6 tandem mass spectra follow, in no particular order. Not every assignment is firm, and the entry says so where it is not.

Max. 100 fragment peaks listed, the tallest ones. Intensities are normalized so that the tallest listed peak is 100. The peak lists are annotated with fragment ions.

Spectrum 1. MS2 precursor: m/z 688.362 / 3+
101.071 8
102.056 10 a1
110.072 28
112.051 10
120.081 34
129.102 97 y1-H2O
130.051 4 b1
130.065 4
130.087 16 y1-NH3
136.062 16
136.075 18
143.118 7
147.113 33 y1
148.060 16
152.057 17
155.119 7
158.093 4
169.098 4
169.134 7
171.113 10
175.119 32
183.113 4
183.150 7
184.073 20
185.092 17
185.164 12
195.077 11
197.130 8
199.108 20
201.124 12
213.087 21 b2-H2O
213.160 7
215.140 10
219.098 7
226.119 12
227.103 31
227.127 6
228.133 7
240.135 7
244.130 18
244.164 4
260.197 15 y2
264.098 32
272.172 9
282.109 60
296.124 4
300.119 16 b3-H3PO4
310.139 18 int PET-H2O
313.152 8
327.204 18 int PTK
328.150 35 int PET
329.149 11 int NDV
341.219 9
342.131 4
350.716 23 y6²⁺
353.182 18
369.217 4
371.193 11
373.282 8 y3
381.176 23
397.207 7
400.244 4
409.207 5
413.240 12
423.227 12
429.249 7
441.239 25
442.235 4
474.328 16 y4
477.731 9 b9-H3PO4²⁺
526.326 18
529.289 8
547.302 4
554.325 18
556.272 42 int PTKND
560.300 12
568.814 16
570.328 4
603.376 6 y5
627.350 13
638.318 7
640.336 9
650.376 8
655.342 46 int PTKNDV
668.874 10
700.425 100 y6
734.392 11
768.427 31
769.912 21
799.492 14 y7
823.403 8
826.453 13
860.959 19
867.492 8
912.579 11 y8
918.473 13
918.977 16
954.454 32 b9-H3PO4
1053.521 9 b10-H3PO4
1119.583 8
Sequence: (ac)-STS(ph)VPTKNDVLVPETLLK
Certainty: 0.35
Also possible: (ac)-ST(ph)SVPTKNDVLVPETLLK (confidence 0.25); (ac)-S(ph)TSVPTKNDVLVPETLLK (confidence 0.20); (ac)-STSVPT(ph)KNDVLVPETLLK (confidence 0.20)
The site of the modification is ambiguous.
Protein match: Large ribosomal subunit protein uL30 (rpl-7, Q7SBD5)

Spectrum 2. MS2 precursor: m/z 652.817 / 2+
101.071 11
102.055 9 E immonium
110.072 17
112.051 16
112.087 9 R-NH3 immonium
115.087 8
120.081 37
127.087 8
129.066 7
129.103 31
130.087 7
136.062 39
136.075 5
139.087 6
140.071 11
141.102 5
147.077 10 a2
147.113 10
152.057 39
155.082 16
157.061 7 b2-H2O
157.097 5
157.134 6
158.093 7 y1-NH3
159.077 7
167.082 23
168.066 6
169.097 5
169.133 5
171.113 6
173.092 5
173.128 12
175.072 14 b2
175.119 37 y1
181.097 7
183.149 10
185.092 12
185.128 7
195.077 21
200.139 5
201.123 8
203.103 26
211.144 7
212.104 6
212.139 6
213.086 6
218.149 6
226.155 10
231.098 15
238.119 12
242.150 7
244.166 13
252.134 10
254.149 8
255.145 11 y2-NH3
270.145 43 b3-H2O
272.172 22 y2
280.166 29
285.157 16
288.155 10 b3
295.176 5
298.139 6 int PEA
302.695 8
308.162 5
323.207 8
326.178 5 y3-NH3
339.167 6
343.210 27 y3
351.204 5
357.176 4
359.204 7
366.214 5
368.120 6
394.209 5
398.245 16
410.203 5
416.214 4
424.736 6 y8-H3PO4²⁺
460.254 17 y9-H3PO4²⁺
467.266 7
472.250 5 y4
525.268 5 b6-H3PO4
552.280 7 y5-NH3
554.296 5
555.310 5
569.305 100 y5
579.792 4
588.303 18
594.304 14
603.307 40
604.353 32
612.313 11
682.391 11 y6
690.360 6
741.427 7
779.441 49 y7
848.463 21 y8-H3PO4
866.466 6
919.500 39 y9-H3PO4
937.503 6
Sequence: SSLAS(ph)PLPEAPR
Certainty: 0.99
Explained intensity: 36%
Bond coverage: 9 of 11
Protein match: Fungal specific transcription factor domain-containing protein (NCU01478, Q7RXV3)

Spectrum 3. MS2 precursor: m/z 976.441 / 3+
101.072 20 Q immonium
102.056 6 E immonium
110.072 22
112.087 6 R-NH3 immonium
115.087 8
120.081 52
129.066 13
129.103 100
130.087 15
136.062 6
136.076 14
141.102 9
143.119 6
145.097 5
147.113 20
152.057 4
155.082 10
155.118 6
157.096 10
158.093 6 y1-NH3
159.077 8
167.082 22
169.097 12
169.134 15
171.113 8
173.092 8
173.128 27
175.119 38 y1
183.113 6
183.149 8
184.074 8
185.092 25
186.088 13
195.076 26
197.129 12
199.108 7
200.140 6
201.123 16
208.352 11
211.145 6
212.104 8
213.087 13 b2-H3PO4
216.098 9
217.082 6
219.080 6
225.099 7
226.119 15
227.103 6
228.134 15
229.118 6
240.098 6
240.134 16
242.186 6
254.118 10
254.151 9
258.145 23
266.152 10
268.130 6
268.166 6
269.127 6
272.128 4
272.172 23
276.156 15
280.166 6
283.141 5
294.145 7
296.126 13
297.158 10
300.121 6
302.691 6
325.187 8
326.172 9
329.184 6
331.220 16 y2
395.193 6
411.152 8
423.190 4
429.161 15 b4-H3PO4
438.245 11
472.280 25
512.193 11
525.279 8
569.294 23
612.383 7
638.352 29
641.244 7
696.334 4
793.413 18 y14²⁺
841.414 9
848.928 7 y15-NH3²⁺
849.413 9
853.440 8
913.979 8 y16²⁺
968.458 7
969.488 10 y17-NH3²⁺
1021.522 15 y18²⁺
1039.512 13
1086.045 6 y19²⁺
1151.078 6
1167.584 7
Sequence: (ac)-S(ph)TTDTEESQLQPAQLLVDAMSNDRR
Certainty: 0.50
Also possible: (ac)-STT(ph)DTEESQLQPAQLLVDAMSNDRR (confidence 0.15); (ac)-ST(ph)TDTEESQLQPAQLLVDAMSNDRR (confidence 0.15); (ac)-STTDT(ph)EESQLQPAQLLVDAMSNDRR (confidence 0.10)
The site of the modification is ambiguous.
Protein match: FAD-dependent oxidoreductase-like enzyme (NCU05559, Q7S704)

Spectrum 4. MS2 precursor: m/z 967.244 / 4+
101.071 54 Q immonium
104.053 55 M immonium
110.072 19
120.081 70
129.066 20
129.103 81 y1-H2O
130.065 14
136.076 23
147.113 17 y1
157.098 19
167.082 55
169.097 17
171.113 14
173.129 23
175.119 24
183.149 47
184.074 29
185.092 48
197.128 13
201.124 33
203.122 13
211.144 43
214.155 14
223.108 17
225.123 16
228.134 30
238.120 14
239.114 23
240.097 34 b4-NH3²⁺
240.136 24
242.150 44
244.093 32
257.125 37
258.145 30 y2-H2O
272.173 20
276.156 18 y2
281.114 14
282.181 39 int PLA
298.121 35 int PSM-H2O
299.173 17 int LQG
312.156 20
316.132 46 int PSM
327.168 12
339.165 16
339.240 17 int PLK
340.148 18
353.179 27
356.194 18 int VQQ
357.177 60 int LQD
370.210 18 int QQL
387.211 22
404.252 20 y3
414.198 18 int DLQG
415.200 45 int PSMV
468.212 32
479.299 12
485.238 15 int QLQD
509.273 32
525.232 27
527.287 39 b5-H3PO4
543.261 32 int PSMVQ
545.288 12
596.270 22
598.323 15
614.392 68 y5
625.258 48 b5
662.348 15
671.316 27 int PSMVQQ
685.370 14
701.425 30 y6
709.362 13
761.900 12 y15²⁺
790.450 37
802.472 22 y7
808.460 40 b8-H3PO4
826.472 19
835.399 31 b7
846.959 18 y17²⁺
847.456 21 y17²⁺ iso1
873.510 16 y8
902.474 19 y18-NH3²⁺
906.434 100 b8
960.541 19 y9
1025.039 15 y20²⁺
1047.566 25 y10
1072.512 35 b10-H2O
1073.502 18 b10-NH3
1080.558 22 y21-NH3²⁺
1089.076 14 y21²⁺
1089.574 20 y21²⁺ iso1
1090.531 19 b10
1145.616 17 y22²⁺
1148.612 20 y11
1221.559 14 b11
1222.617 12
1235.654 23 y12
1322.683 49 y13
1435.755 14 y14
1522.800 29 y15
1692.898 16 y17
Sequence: KSS(ph)LEPLAPSMVQQLQDLQGLSLSSTSSATSPLKEK
Certainty: 0.65
Also possible: KS(ph)SLEPLAPSMVQQLQDLQGLSLSSTSSATSPLKEK (confidence 0.35)
The site of the modification is ambiguous.
Protein match: Guanine nucleotide exchange factor Vps9 (NCU07301, V5IMU4)

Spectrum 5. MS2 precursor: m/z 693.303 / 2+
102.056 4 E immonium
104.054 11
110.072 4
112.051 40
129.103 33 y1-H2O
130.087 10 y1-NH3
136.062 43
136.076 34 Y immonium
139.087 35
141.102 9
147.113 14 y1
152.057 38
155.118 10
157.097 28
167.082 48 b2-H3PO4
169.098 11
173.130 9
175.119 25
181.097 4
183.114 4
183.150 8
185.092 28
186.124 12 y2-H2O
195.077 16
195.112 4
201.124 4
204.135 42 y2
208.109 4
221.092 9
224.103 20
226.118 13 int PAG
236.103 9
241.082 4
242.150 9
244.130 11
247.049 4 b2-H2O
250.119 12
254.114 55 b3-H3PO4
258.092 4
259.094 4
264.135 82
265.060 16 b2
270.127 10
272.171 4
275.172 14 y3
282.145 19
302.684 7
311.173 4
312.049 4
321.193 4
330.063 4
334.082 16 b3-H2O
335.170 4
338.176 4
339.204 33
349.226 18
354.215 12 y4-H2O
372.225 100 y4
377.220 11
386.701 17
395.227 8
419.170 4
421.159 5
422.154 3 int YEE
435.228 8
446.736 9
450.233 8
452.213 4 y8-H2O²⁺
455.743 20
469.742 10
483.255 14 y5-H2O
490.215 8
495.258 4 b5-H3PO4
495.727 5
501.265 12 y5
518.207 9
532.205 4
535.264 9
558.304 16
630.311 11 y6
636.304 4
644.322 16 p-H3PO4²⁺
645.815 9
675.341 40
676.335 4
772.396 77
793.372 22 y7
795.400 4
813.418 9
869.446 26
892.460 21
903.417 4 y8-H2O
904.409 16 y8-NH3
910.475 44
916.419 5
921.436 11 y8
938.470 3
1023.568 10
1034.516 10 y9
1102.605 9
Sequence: S(ph)PSIQYEEPAGK
Certainty: 0.95
Explained intensity: 35%
Bond coverage: 10 of 11
Protein match: AAA+ ATPase domain-containing protein (NCU06484, Q7RYJ0)

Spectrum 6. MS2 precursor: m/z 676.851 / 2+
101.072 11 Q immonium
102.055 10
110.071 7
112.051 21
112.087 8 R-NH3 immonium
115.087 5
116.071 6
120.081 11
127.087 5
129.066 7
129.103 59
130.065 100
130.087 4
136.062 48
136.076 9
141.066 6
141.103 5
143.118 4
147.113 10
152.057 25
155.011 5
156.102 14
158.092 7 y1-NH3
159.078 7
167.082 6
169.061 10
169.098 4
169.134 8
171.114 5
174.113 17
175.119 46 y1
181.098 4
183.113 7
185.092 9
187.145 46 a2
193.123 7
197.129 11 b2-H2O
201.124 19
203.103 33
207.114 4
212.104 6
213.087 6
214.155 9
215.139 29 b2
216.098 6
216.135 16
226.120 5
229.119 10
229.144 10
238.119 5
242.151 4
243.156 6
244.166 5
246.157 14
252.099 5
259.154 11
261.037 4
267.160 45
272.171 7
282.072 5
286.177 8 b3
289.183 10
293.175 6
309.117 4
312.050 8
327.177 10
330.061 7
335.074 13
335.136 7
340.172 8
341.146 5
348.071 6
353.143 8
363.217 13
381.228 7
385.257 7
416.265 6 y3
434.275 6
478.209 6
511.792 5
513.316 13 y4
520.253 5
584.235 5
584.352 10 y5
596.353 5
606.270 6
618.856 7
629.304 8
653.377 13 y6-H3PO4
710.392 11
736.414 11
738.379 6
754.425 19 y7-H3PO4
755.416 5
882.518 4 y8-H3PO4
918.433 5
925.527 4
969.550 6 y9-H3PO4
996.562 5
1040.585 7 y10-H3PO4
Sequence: TLASKTS(ph)APQLR
Certainty: 0.90
Also possible: TLASKT(ph)SAPQLR (confidence 0.05)
The site of the modification is ambiguous.
Explained intensity: 21%
Bond coverage: 6 of 11
Protein match: Uncharacterized protein (NCU05575, Q7S6Y8)

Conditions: The origin of the sample is Neurospora crassa. Cleavage enzyme: trypsin. The experiment used Q Exactive as its mass spectrometer.